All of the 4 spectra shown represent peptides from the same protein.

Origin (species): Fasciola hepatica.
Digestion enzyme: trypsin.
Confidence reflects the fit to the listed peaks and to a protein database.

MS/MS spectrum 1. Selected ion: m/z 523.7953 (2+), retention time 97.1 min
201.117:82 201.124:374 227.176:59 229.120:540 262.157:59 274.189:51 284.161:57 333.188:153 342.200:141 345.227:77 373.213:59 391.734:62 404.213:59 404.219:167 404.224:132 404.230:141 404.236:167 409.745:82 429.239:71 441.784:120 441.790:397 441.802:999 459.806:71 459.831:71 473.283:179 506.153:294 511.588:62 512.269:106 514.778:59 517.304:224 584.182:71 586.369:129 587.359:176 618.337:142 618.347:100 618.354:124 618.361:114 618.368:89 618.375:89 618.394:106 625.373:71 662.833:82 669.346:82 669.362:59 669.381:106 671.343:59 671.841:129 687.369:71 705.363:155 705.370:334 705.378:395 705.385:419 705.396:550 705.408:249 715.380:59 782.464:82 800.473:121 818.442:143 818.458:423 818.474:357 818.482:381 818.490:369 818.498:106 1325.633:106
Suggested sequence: DILSTIAASR
Confidence: confident
Peak labels: 229.120: b2, 705.385: y7, 201.124: a2, 818.474: y8, 517.304: y5, 333.188: y3, 342.200: b3, 404.224: y4, 618.354: y6, 800.473: y8-H2O, 512.269: b5-H2O, 409.745: y8^2+, 429.239: b4, 687.369: y7-H2O

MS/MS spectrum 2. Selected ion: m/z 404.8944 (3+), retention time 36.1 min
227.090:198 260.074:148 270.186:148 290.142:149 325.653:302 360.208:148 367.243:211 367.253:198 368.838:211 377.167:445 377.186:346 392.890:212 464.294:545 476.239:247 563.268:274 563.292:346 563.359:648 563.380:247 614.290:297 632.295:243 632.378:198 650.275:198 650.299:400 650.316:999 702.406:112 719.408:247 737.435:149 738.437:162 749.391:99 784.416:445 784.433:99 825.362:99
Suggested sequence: RLPPVSSVSDR
Confidence: confident
Peak labels: 650.316: y6, 563.359: b5, 464.294: b4, 377.167: y3, 325.653: y6^2+, 563.268: y5, 476.239: y4, 719.408: b7-H2O, 632.295: y6-H2O, 367.243: b3, 632.378: b6-H2O, 290.142: y2, 737.435: b7, 270.186: b2, 360.208: b7-H2O^2+, 749.391: y7

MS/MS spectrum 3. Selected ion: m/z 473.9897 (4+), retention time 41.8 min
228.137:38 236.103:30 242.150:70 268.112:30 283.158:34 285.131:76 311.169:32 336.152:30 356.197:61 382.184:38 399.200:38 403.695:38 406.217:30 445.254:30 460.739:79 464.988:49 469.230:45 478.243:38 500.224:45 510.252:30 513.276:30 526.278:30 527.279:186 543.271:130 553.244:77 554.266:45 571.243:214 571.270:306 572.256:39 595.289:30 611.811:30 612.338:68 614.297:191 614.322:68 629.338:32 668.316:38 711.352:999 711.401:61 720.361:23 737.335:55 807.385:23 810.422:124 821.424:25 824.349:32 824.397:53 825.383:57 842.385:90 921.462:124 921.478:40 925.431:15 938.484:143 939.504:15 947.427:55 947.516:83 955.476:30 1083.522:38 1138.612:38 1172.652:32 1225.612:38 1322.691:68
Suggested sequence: FHASGAPSSLQVPSGASHR
Confidence: confident
Peak labels: 711.352: y7, 571.270: b6, 614.297: y6, 527.279: y5, 938.484: y9, 543.271: a6, 921.462: y9-NH3, 810.422: y8, 842.385: b9, 460.739: y9-H2O^2+, 553.244: b6-H2O, 285.131: b2, 242.150: int. LQ, 612.338: int. PSSLQV, 1322.691: y13, 737.335: b8-H2O, 469.230: b10-H2O^2+, 500.224: b5, 478.243: b10^2+, 382.184: y3-NH3, 668.316: b7, 1083.522: b11, 1138.612: y11, 1225.612: y12, 955.476: b10, 526.278: y10^2+

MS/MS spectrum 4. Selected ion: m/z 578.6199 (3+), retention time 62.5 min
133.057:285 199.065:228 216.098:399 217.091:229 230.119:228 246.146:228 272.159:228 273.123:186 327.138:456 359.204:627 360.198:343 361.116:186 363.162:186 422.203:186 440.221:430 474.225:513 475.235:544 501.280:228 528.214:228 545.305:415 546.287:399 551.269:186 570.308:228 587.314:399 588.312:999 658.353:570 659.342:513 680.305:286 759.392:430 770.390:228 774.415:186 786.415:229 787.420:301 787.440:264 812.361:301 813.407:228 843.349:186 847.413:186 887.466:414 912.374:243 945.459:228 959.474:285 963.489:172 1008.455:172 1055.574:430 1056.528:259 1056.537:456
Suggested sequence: NTGFASTPATQALDSPR
Confidence: confident
Peak labels: 359.204: y3, 658.353: y6, 474.225: y4, 887.466: y8, 216.098: b2, 587.314: y5, 786.415: y7, 273.123: b3

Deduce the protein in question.
Syntaxin-binding protein 1 (D915_006772, A0A4E0R5N3).

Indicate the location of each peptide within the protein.
DILSTIAASR (98-107), RLPPVSSVSDR (487-497), NTGFASTPATQALDSPR (550-566), FHASGAPSSLQVPSGASHR (575-593).

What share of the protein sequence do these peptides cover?
Out of 731 residues, 57; that is 8%.